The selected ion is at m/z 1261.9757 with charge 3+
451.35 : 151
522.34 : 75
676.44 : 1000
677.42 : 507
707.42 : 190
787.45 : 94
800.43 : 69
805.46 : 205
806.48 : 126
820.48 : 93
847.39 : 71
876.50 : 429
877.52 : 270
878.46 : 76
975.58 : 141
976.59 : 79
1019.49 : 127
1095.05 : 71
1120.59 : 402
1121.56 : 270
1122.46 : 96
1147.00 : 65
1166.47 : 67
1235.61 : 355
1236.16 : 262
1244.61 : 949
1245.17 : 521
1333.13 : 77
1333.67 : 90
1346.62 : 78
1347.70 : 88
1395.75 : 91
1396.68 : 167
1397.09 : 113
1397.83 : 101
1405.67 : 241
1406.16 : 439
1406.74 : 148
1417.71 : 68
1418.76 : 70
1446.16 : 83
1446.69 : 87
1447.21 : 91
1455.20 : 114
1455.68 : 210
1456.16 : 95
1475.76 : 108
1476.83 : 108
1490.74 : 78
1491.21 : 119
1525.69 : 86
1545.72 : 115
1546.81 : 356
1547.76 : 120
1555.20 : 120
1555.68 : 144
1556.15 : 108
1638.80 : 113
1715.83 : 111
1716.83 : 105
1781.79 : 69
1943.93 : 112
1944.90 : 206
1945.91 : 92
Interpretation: [TMTpro]-TAQQNGDTPEAQGLDITTYGESNLVAEPQK[TMTpro]
Est. probability: 0.99
PTMs: a TMTpro tag on the N-terminus and a TMTpro tag on K30
Monoisotopic mass: 3782.9096 Da
Precursor error: -1.1 ppm
Explained intensity: 48%
Bond coverage: 16 of 29
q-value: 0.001
Source protein: Condensin complex subunit 2 (NCAPH, Q15003)
Position in protein: 598-627
Taxon: Homo sapiens
Neutral mass: 3782.905 Da
Explained peaks: 451.35 [y1], 676.44 [y3], 805.46 [y4], 876.50 [y5], 975.58 [y6], 1418.76 [y10], 1475.76 [y11], 1638.80 [y12], 1333.13 [y22++], 847.39 [b5], 1019.49 [b7], 1120.59 [b8], 1346.62 [b10], 1417.71 [b11], 1545.72 [b12], 1715.83 [b14], 1943.93 [b16], 1405.67 [b24++], 1455.20 [b25++], 1555.20 [b27++], 787.45 [y4-H2O], 1446.16 [b25-H2O++ or b25-NH3++], 677.42 [y3 isotope], 806.48 [y4 isotope], 877.52 [y5 isotope], 976.59 [y6 isotope], 1121.56 [b8 isotope], 1476.83 [y11 isotope], 1716.83 [b14 isotope]

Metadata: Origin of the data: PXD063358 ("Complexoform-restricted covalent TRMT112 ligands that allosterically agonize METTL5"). The analysed material came from Homo sapiens. Recorded for this sample: strain: Ramos; material: cells; extract: streptavidin enrichment of probe-labelled proteins (protein-directed ABPP); method: TMT multiplex, MS3, Orbitrap; multiplexed conditions: DMSO or competitors FWG-1A, FWG-1B, FWG-2A, FWG-2B (50 µM, 3 h) followed by alkyne probes FWG-3A, FWG-3B, FWG-4A, FWG-4B (10 µM, 1 h); fraction: 05. Protease for the digest: trypsin. The spectra were recorded with CID fragmentation. Low-resolution MS/MS; allow 0.5 m/z on fragment masses.